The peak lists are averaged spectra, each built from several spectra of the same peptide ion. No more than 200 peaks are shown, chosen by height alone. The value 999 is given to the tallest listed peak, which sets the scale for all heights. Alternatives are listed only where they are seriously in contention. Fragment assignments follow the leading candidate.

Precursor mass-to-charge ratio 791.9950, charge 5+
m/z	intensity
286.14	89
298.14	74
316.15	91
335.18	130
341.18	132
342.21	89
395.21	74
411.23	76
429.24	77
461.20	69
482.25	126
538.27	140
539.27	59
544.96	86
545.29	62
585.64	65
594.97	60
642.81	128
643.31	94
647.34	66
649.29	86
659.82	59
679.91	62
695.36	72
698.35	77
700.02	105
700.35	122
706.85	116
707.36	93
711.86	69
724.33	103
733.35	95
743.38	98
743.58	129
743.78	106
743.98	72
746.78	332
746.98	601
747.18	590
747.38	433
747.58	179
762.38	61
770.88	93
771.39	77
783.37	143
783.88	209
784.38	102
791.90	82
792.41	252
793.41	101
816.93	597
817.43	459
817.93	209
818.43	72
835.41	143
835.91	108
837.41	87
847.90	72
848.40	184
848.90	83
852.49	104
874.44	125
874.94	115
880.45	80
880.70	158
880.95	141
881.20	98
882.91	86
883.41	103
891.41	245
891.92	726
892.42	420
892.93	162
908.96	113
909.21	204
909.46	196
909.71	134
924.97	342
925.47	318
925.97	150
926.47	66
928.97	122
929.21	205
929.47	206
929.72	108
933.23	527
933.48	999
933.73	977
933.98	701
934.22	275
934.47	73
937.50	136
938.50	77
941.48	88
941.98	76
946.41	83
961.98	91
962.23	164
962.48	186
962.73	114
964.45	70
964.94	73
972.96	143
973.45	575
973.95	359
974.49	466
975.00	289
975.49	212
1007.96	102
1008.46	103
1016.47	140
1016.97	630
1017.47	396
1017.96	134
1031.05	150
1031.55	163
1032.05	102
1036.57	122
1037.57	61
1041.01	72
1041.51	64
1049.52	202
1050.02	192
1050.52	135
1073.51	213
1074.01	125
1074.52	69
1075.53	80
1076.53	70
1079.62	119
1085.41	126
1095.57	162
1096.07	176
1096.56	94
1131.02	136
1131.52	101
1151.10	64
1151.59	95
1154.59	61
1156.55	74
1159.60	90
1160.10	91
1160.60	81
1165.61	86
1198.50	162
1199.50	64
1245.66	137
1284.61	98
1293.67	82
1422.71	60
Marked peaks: y4 at 538.27, y6 at 724.33, y8 at 974.49, y9 at 1075.53, y11^2 at 659.82, y12^2 at 733.35, y13^2 at 783.88, y14^2 at 848.40, y15^2 at 891.92, y16^2 at 973.45, y16^3 at 649.29, y17^2 at 1016.97, y18^2 at 1073.51, y19^2 at 1131.02, y24^2 at 1422.71, y15-H2O^2 at 882.91, y15-NH3^2 at 883.41, y16-H2O^2 at 964.45, y17-H2O^2 at 1007.96, b10-NH3 at 1095.57, GLD internal at 286.14, DLS-H2O internal at 298.14, DLS internal at 316.15, LDL internal at 342.21, LDLS internal at 429.24, y4 M+1 at 539.27, y13^2 M+1 at 784.38, y14^2 M+1 at 848.90, y15^2 M+1 at 892.42, y15^2 M+2 at 892.93, y16-H2O^2 M+1 at 964.94, y16^2 M+1 at 973.95, y8 M+1 at 975.49, y17-H2O^2 M+1 at 1008.46, y17^2 M+1 at 1017.47, y17^2 M+2 at 1017.96, y18^2 M+1 at 1074.01, y18^2 M+2 at 1074.52, y9 M+1 at 1076.53, b10-NH3 M+1 at 1096.56, y19^2 M+1 at 1131.52
Best hit: VPGLDHKHN[Deamidated]LQITKLDLSYSETFN[Deamidated]QTHLADAYER
P(correct): 0.90
Chemical formula: C175H267N47O58 | Explained intensity: 29% | Backbone bonds with an ion: 14 of 33 | Organism: Escherichia coli

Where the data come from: Sample source (organism): Escherichia coli. The peptide ions were fragmented by HCD.